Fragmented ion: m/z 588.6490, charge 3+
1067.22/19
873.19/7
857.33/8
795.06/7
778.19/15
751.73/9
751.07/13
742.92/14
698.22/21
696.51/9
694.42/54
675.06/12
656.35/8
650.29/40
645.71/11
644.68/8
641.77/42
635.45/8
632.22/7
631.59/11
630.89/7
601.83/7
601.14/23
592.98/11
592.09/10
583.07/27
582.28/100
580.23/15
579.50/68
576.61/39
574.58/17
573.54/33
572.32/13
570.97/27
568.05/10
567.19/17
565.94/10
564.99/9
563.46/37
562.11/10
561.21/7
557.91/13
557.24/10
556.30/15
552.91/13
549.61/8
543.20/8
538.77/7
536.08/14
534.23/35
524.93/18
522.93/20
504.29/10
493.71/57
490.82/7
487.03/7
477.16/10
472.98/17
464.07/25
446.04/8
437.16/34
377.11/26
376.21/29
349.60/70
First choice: [TMT6plex]-SEVGSLALQSVSDSR, probability 99%
Modifications: a TMT 6/10/11-plex tag on the N-terminus
Chemical formula: C70[13C]4H127N20[15N]O28
Monoisotopic mass: 1762.9264 Da
Bond coverage: 9 of 14
From protein: NGFI-A-binding protein 1 (Nab1, Q61122)
Residues: 144-158
Observed mass: 1762.925 Da
Peak assignments: 437.16 b7++, 464.07 y4, 493.71 b8++, 538.77 y10++, 557.91 b9++, 563.46 y5, 582.28 y11++, 632.22 y6-H2O, 641.77 b11-H2O++, 650.29 y6, 694.42 b12++, 742.92 b13-H2O++, 751.73 b13++, 778.19 y7

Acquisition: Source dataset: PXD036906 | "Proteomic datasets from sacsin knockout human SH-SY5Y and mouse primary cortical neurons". Sample: Mus musculus. Digested with trypsin. Peptide fragmentation: CID. Expect fragment mass errors of up to 0.5 m/z.